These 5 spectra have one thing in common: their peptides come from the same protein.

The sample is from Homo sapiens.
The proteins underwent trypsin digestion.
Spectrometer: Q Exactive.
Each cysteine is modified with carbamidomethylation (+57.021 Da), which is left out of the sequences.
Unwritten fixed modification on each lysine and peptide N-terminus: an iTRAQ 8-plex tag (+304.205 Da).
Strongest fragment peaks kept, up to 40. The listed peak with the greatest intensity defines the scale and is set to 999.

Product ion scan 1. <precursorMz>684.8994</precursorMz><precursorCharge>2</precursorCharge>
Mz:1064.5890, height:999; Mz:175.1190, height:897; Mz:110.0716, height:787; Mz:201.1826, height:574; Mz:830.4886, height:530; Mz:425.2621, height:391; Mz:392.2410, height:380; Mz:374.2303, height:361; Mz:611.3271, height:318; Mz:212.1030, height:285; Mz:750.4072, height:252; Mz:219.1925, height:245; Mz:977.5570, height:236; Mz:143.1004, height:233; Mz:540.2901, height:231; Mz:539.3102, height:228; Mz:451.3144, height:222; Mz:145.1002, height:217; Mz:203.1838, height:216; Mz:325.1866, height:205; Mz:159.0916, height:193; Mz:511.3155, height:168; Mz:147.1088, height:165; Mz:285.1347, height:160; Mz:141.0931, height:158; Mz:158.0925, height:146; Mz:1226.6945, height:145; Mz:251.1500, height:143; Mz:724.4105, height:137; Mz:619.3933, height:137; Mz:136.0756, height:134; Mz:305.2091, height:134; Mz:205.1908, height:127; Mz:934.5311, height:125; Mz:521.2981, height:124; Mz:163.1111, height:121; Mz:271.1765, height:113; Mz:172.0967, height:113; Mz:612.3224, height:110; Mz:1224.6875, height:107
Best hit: SFPNLAFIR
Estimated confidence: firm, 99%
Annotation: 175.1190 = y1; 830.4886 = y7; 392.2410 = b1; 212.1030 = internal PN; 750.4072 = b4; 977.5570 = y8; 539.3102 = b2; 325.1866 = internal PNL; 511.3155 = a2; 158.0925 = y1-NH3; 619.3933 = y5; 934.5311 = b6; 521.2981 = b2-H2O; 271.1765 = y2-NH3

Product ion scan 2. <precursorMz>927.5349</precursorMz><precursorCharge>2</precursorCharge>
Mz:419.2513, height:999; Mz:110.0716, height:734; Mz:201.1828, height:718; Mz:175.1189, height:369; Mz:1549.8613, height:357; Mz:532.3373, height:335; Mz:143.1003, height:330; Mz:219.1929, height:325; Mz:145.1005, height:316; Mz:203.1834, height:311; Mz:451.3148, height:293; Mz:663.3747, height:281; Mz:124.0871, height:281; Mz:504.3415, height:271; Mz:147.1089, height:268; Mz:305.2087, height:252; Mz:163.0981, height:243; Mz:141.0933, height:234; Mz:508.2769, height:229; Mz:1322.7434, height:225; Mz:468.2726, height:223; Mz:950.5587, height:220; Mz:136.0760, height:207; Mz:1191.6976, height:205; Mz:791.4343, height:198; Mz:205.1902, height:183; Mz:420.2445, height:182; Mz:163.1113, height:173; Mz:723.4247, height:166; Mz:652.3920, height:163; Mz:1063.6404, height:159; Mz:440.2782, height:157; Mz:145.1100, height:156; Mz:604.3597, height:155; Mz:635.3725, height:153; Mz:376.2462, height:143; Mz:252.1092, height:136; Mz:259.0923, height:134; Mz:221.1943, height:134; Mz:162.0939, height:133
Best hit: NLMQLNLAHNILR
Estimated confidence: firm, 99%
Annotation: 419.2513 = b1; 110.0716 = immonium H; 175.1189 = y1; 1549.8613 = b11-NH3; 532.3373 = b2; 663.3747 = b3; 504.3415 = a2; 1322.7434 = y11; 950.5587 = y8; 1191.6976 = y10; 791.4343 = b4; 723.4247 = y6; 652.3920 = y5; 1063.6404 = y9; 635.3725 = a3; 252.1092 = internal HN

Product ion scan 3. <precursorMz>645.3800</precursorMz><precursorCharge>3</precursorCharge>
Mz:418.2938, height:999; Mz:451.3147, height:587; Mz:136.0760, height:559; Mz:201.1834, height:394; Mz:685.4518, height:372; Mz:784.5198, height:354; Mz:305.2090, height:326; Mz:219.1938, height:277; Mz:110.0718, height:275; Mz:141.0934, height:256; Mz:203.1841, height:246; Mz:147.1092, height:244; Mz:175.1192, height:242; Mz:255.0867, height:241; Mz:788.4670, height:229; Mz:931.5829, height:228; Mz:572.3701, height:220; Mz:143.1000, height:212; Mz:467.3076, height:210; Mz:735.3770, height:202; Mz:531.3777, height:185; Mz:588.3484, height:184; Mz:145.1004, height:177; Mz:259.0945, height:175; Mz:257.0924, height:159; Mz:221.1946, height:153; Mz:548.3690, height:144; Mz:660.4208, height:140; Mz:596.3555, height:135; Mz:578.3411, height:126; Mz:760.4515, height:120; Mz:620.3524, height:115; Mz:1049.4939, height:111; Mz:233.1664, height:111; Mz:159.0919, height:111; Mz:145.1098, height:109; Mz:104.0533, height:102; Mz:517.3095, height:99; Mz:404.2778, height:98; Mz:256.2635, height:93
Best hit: LPGLVFLYM[+15.9949]EK
Estimated confidence: firm, 99%
Annotation: 418.2938 = b1; 451.3147 = y1; 136.0760 = immonium Y; 685.4518 = b4; 784.5198 = b5; 305.2090 = intact tag; 931.5829 = b6; 572.3701 = b3; 104.0533 = immonium M

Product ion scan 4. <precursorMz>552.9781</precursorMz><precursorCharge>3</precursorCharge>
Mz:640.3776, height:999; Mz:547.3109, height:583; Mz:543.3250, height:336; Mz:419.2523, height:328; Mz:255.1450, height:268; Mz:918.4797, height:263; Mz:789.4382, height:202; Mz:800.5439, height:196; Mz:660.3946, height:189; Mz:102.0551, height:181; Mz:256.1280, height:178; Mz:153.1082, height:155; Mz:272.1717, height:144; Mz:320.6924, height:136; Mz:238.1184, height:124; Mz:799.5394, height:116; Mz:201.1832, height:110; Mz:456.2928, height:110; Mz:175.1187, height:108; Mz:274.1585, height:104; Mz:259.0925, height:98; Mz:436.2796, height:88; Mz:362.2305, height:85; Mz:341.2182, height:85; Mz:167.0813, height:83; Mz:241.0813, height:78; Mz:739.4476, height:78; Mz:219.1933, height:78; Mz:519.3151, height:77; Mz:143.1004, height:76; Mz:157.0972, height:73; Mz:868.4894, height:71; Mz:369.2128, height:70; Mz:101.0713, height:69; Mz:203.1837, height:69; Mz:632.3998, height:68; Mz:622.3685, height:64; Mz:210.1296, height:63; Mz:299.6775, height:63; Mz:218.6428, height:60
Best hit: NQLEEVPSALPR
Estimated confidence: firm, 99%
Annotation: 640.3776 = y6; 547.3109 = b2; 543.3250 = y5; 419.2523 = b1; 255.1450 = y2-NH3; 918.4797 = b5; 789.4382 = b4; 660.3946 = b3; 102.0551 = immonium E; 256.1280 = internal PSA; 272.1717 = y2; 320.6924 = y6++; 238.1184 = internal PSA-H2O; 456.2928 = y4; 175.1187 = y1; 259.0925 = internal EE; 241.0813 = internal EE-H2O; 739.4476 = y7; 519.3151 = a2; 868.4894 = y8; 369.2128 = internal PSAL; 101.0713 = immonium Q; 632.3998 = a3; 622.3685 = y6-H2O

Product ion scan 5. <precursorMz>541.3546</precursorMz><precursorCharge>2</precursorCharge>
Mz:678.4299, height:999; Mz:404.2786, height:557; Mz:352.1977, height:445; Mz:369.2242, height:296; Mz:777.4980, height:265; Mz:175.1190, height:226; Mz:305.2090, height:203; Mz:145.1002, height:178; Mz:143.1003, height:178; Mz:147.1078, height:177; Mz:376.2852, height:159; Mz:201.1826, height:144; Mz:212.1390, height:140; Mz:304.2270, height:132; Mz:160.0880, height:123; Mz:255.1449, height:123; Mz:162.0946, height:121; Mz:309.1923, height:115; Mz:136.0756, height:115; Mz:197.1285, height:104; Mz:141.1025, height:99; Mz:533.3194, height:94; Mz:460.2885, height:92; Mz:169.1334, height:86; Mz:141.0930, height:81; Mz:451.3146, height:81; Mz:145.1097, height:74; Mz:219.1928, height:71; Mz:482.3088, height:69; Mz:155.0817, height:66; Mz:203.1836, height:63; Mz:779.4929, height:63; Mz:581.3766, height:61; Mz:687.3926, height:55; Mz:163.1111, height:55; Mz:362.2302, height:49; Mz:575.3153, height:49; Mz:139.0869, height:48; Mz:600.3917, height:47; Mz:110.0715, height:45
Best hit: VPVIPPR
Estimated confidence: firm, 99%
Annotation: 678.4299 = y6; 404.2786 = b1; 352.1977 = y3-NH3; 369.2242 = y3; 175.1190 = y1; 376.2852 = a1; 255.1449 = y2-NH3; 197.1285 = internal PV; 169.1334 = internal PV-CO; 482.3088 = y4; 581.3766 = y5

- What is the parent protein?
  Prolargin (PRELP, P51888).

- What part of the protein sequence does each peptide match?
  VPVIPPR (97-103), LPGLVFLYMEK (149-159), NQLEEVPSALPR (160-171), NLMQLNLAHNILR (222-234), SFPNLAFIR (264-272).

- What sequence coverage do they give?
  52 of 382 residues covered (14%).